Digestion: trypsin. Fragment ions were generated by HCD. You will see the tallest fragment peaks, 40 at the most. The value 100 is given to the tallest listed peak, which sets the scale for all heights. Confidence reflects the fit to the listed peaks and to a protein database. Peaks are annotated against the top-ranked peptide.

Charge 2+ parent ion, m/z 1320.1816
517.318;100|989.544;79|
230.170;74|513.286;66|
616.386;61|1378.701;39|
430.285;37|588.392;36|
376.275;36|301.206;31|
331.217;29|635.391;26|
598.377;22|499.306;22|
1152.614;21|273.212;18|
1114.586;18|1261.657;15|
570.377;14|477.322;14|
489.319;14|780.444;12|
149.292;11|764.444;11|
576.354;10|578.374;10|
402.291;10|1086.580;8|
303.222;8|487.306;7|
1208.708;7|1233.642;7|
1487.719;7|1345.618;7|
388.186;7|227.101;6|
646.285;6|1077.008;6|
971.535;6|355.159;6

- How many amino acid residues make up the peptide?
  It contains 20 residues.

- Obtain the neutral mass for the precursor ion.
  2638.349 Da. Working: subtract the proton mass 1.00728 from the m/z, then multiply by 2.

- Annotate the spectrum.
  376.275 is y1, 477.322 is y2, 578.374 is y3, 635.391 is y4, 989.544 is y7, 1152.614 is y8, 1378.701 is y10, 331.217 is b1, 430.285 is b2, 517.318 is b3, 616.386 is b4, 1114.586 is b9, 1261.657 is b10, 971.535 is y7-H2O, 499.306 is b3-H2O, 598.377 is b4-H2O, 303.222 is a1, 402.291 is a2, 489.319 is a3, 588.392 is a4, 227.101 is int. PE, 355.159 is int. PQE, 646.285 is int. PSEGQF, 230.170 is cleaved tag

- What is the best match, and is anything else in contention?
  (+229.16)-TVSVPSEGQFPEYPQEGTTK(+229.16) (99%)

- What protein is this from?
  RAS protein activator like 2 (Rasal2, E9PW37, Mus musculus), residues 131 to 150.